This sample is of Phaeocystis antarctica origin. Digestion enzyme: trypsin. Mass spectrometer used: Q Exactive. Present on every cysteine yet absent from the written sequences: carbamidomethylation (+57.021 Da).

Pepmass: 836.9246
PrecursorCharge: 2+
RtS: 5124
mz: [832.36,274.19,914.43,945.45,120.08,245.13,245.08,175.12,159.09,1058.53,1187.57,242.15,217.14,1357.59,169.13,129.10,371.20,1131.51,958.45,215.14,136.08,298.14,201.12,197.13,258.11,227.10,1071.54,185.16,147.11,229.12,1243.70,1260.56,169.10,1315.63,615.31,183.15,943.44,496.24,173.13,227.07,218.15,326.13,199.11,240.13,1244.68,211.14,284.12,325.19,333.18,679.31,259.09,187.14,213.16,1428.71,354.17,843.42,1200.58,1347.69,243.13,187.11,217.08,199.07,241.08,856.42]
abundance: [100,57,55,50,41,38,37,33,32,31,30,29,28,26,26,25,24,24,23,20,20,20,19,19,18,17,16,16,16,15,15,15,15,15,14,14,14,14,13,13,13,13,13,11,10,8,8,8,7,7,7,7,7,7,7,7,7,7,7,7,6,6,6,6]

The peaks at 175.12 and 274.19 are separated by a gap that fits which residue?
That is a gap of 99.07, so it matches valine (V) (residue mass 99.07).

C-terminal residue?
Arginine [R].

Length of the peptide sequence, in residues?
14 residues long.

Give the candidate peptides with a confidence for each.
LMLQEILPCEGDVR [near certain, 99%]

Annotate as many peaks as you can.
175.12 y1 +R
274.19 y2 +V
832.36 y7
945.45 y8 +L
1058.53 y9 +I
1187.57 y10 +E
1315.63 y11 +Q
1428.71 y12 +L
245.13 b2 +LM
615.31 b5 +LQE
217.14 a2
371.20 internal LQE
Another precursor seems to contribute: EDVEEIDSLFYDAK (2+), giving y1 147.11, y2 218.15, b2 245.08, y3 333.18, y4 496.24, y8 958.45, y9 1071.54, y10 1200.58